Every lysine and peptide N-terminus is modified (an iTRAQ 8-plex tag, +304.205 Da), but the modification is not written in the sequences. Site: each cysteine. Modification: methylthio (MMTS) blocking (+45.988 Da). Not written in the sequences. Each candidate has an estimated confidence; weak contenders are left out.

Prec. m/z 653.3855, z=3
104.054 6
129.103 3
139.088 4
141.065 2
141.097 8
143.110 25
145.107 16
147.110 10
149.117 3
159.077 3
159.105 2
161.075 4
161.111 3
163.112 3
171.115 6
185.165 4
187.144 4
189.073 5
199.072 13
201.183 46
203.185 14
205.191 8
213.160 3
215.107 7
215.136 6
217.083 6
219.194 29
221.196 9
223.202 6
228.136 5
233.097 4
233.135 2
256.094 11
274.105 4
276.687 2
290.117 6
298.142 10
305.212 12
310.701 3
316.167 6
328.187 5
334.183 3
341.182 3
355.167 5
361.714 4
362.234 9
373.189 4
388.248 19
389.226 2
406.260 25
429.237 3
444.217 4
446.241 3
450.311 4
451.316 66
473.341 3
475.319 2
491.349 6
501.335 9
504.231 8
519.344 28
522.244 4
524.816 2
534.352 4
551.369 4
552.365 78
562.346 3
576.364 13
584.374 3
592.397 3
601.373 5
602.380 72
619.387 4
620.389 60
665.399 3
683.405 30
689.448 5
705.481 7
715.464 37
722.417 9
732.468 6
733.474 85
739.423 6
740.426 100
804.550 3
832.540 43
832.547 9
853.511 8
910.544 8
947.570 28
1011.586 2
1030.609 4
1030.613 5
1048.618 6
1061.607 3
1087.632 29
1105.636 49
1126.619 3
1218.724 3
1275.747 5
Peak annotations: 451.32 y1, 552.37 y2, 276.69 y2(2+), 683.41 y3, 740.43 y4, 853.51 y5, 1011.59 y7, 406.26 b1, 519.34 b2, 620.39 b3, 733.47 b4, 832.55 b5, 947.57 b6, 1048.62 b7, 1105.64 b8, 1218.72 b9, 1275.75 b10, 534.35 y2-18, 665.40 y3-18, 722.42 y4-18, 361.71 y4-18(2+), 501.34 b2-18, 602.38 b3-18, 715.46 b4-18, 1030.61 b7-18, 1087.63 b8-18, 491.35 a2, 592.40 a3, 705.48 a4, 804.55 a5, 141.07 int TG-18, 159.08 int TG, 171.12 int GI, 185.17 int IV-28, 199.07 int DT-18, 213.16 int IV, 217.08 int DT, 228.14 int GIG, 233.10 int MT, 256.09 int DTG-18, 274.11 int DTG, 290.12 int GMT, 328.19 int IVD, 429.24 int TIVD, 104.05 imm M, 305.21 tag ion
Candidate: TLTIVDTGIGMTK
Confidence in the match: 0.50
Competing matches: TLTLVDTGIGMTK (0.50)
Leucine and isoleucine cannot be told apart here.
Precursor neutral mass: 1957.135 Da

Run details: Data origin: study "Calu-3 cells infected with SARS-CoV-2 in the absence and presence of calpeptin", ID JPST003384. Organism of origin: Homo sapiens. Recorded for this sample: strain: Calu-3; material: cells. The protease here was trypsin. Mass spectrometer used: TripleTOF 5600.